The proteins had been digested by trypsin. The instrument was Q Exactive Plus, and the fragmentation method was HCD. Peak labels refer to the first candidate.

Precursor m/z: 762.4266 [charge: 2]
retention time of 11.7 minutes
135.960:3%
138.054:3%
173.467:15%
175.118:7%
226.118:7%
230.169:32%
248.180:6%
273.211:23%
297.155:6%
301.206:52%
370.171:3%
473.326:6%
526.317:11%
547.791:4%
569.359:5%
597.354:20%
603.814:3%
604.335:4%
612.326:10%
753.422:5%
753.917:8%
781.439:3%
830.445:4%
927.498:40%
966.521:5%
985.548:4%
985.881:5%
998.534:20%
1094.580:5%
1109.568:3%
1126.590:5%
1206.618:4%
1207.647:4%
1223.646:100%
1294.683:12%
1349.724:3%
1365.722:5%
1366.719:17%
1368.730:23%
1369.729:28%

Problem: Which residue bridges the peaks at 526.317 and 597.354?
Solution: It works out to 71.037, which fits alanine (A) (residue mass 71.037).

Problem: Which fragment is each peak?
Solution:
  175.118 y1
  830.445 y8
  927.498 y9
  998.534 y10
  1126.590 y11
  1223.646 y12
  612.326 y12^2+
  301.206 b1
  526.317 b3
  597.354 b4
  781.439 b6
  966.521 b8
  1094.580 b9
  1349.724 b12
  1109.568 y11-NH3
  1206.618 y12-NH3
  603.814 y12-NH3^2+
  273.211 a1
  569.359 a4
  753.422 precursor-H2O^2+
  753.917 precursor-NH3^2+
  226.118 int. PQ
  297.155 int. PQA
  370.171 int. PSGQ
  230.169 tag ion

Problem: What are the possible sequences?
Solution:
#1 (+229.16)-APQAPSGQQLAAR | 0.99

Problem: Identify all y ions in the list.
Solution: y1, y8, y9, y10, y11 and y12.

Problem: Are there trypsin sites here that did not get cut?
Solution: The peptide contains none.

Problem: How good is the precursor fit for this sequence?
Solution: Taking 762.4282 as the calculated m/z, the error equals -2.1 ppm.

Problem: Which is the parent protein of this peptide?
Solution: NCT transcriptional regulatory complex subunit A (CTHT_0022570, G0S4E9, Chaetomium thermophilum), residues 41 to 53.